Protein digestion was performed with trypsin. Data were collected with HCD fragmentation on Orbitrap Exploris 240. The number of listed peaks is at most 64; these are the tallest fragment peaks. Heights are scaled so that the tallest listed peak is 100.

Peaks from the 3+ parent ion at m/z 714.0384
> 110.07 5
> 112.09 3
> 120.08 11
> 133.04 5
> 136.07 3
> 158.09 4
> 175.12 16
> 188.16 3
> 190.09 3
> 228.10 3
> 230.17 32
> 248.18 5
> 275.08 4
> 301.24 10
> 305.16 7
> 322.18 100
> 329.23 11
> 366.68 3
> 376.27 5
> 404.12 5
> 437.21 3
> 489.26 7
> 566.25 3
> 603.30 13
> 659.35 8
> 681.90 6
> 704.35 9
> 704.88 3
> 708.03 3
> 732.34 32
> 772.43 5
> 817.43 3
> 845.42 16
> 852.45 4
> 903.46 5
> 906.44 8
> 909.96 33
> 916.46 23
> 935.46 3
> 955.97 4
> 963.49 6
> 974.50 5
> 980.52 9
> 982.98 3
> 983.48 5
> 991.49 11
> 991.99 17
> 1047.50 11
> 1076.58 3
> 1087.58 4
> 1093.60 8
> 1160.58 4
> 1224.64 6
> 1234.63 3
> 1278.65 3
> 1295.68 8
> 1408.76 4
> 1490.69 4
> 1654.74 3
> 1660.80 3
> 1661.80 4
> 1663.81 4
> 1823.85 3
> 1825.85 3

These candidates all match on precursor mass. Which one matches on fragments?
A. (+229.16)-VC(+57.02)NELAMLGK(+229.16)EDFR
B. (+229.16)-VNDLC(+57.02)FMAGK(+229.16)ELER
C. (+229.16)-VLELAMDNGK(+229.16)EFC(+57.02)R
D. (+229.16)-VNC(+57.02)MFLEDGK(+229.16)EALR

The answer is A, (+229.16)-VC(+57.02)NELAMLGK(+229.16)EDFR.

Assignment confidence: firm
Matched peaks: 112.09: immonium R-NH3 | 120.08: immonium F | 133.04: immonium C(cam) | 158.09: y_1-NH3 | 175.12: y_1 | 230.17: intact tag | 275.08: internal-C(+57.02)N | 301.24: a_1 | 305.16: y_2-NH3 | 322.18: y_2 | 329.23: b_1 | 404.12: internal-C(+57.02)NE | 437.21: y_3 | 489.26: b_2 | 566.25: y_4 | 603.30: b_3 | 659.35: internal-GK(+229.16)ED | 704.35: a_4 | 704.88: y_10^2+ | 708.03: precursor-H2O^3+ | 732.34: b_4 | 817.43: a_5 | 845.42: b_5 | 852.45: b_11^2+ | 906.44: y_13^2+ | 909.96: b_12^2+ | 916.46: b_6 | 963.49: y_6-NH3 | 980.52: y_6 | 1047.50: b_7 | 1076.58: y_7-NH3 | 1093.60: y_7 | 1160.58: b_8 | 1224.64: y_8 | 1278.65: y_9-NH3 | 1295.68: y_9 | 1408.76: y_10